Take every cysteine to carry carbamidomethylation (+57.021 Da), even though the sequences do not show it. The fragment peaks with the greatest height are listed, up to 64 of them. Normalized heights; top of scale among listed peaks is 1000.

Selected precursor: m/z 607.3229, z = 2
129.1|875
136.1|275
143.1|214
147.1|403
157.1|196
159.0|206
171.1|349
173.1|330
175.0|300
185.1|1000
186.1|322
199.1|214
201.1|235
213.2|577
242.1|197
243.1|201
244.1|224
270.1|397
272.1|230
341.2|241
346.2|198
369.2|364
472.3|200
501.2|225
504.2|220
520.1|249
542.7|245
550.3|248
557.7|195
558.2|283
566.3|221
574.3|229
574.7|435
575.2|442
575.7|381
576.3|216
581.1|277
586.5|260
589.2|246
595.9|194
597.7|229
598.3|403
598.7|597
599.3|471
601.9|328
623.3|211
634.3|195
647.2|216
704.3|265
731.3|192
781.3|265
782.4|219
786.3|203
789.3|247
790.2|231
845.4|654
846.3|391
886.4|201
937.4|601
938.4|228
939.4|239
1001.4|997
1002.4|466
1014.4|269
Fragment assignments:
ion	m/z
a2	185.1
y9	1001.4
y7 or b8	845.4
b2	213.2
y9+i	1002.4
parent-H2O(2+)	598.3
b3	270.1
y3 or b4	369.2
y1	175.0
a4	341.2
y2	272.1
y9(2+)	501.2
b6-H2O	566.3
a3	242.1
y1-H2O	157.1
y10(2+)	557.7
y6	731.3
Top hit: VIGVNTM(+15.99)NPPR
Estimated probability: 99%
Could also be: none close
PTMs: oxidation on M7; Mass error: +2.3 ppm; Intensity explained: 33%; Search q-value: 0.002; Residues the ladder does not order: V4-N5, T6-P9

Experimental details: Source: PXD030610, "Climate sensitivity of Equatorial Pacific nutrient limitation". Sample details: organism: marine plankton community; material: filtered near-surface seawater particles. Protease for the digest: trypsin. Note that the data were acquired on Orbitrap Fusion with HCD fragmentation. The fragment scans are low resolution (about ±0.5 m/z).